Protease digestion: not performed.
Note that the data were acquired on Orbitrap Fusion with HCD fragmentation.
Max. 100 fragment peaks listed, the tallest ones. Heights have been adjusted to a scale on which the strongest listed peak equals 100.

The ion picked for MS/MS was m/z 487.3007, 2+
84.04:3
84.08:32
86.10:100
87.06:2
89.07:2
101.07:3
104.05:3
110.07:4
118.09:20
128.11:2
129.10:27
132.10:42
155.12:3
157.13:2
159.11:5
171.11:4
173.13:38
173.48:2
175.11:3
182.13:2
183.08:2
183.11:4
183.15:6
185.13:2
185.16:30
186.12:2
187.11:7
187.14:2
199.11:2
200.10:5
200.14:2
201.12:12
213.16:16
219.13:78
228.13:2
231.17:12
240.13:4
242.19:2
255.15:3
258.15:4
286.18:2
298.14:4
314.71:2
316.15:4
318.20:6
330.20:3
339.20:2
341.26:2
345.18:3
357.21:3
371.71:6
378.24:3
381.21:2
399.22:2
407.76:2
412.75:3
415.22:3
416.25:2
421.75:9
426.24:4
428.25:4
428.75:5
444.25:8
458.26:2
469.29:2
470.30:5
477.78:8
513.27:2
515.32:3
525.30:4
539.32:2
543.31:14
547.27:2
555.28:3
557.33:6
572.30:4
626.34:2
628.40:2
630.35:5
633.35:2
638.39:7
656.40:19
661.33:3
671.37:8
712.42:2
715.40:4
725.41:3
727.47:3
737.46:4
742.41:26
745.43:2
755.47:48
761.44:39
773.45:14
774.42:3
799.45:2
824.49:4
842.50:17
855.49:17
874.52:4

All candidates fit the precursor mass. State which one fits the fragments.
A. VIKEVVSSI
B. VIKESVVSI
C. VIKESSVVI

Which one? B, VIKESVVSI. Matches among the b and y ions: 12 for A, 15 for B and 11 for C.

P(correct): 0.99
Peak assignments:
- immonium E-H2O, 84.04
- immonium K-NH3, 84.08
- immonium L/I, 86.10
- y1, 132.10
- internal SV-CO, 159.11
- a2, 185.16
- internal SV, 187.11
- y2-H2O, 201.12
- b2, 213.16
- y2, 219.13
- internal KE-H2O, 240.13
- internal IK, 242.19
- internal KE, 258.15
- internal SVV, 286.18
- internal ESV-H2O, 298.14
- internal ESV, 316.15
- y3, 318.20
- b3, 341.26
- internal KES, 345.18
- b7^2, 378.24
- b8-H2O^2, 412.75
- internal ESVV, 415.22
- b8^2, 421.75
- internal KESV, 444.25
- internal IKES, 458.26
- b4, 470.30
- b5-H2O, 539.32
- b5, 557.33
- a6, 628.40
- y6, 633.35
- b6-H2O, 638.39
- b6, 656.40
- a7, 727.47
- b7-H2O, 737.46
- b7, 755.47
- y7, 761.44
- b8-H2O, 824.49
- b8, 842.50
- y8, 874.52